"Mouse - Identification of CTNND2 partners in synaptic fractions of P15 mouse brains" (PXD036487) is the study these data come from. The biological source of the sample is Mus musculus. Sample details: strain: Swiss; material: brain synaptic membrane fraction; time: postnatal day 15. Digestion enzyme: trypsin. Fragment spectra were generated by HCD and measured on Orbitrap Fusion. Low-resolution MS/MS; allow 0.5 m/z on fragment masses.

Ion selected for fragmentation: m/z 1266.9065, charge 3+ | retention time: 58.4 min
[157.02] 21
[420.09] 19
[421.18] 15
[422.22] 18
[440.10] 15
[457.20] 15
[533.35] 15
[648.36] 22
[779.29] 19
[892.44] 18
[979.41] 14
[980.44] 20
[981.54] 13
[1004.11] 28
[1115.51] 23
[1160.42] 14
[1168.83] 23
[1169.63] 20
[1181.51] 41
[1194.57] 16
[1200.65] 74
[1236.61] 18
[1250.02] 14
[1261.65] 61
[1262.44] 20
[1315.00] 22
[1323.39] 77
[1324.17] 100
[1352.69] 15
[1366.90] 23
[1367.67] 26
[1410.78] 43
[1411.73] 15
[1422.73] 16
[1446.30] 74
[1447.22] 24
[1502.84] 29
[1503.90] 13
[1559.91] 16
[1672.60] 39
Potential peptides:
1. SNGPTPELLASSPPDNKSPDEATAADQESEDDLSASR [probable, 90%]
Modified residues: none
Calculated monoisotopic mass: 3797.6988 Da
Mass error: -0.3 ppm
Intensity explained: 38%
Cleavages seen: 13 of 36
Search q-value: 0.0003
Order taken from the database: S1-T5, P6-A10, P13-D15, N16-S18, P19-A24, A25-D26, Q27-E28, E30-D31, S34-R37
Peak annotations:
[157.02] 21 "y1-H2O"
[420.09] 19 "y4"
[421.18] 15 "?"
[422.22] 18 "?"
[440.10] 15 "b5-NH3"
[457.20] 15 "b5"
[533.35] 15 "y5"
[648.36] 22 "y6"
[779.29] 19 "b8-NH3 or y22+++"
[892.44] 18 "y8"
[979.41] 14 "y9"
[980.44] 20 "b10"
[981.54] 13 "b10 iso1"
[1004.11] 28 "y19++"
[1115.51] 23 "?"
[1160.42] 14 "?"
[1168.83] 23 "y22++"
[1169.63] 20 "?"
[1181.51] 41 "?"
[1194.57] 16 "?"
[1200.65] 74 "?"
[1236.61] 18 "y11"
[1250.02] 14 "?"
[1261.65] 61 "?"
[1262.44] 20 "?"
[1315.00] 22 "?"
[1323.39] 77 "y25++"
[1324.17] 100 "?"
[1352.69] 15 "?"
[1366.90] 23 "y26++"
[1367.67] 26 "?"
[1410.78] 43 "b28++"
[1411.73] 15 "?"
[1422.73] 16 "y13"
[1446.30] 74 "?"
[1447.22] 24 "?"
[1502.84] 29 "?"
[1503.90] 13 "?"
[1559.91] 16 "?"
[1672.60] 39 "?"